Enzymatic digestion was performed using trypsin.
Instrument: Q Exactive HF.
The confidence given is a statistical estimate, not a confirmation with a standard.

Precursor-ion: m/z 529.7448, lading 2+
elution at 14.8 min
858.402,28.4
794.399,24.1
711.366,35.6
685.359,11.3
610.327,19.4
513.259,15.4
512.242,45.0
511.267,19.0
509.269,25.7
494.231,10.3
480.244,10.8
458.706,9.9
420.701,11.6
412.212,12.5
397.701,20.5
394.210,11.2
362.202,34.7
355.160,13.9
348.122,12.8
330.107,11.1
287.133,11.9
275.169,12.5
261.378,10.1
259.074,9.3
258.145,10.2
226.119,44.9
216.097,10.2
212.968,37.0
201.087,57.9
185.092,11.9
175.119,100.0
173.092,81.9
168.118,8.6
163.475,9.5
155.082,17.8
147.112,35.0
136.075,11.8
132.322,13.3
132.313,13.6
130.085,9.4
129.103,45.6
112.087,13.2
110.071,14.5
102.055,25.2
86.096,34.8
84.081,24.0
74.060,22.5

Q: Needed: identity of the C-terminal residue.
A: Lysine (K).

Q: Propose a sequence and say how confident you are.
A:
1. AEM[Oxidation]TTFSQK (0.99)

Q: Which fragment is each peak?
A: 173.092 = a(2), 201.087 = b(2), 129.103 = y(1)-18, 711.366 = y(6), 147.112 = y(1), 362.202 = y(3), 858.402 = y(7), 509.269 = y(4), 102.055 = imm E, 794.399 = y(7)-64, 84.081 = imm K-17, 74.060 = imm T, 348.122 = b(3), 275.169 = y(2), 420.701 = y(7)-18^2, 330.107 = b(3)-18, 494.231 = y(8)^2, 258.145 = y(2)-17, 130.085 = y(1)-17

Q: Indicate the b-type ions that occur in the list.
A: b2 and b3.

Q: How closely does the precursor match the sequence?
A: Theoretical m/z = 529.7448, thus error = 0.0 ppm.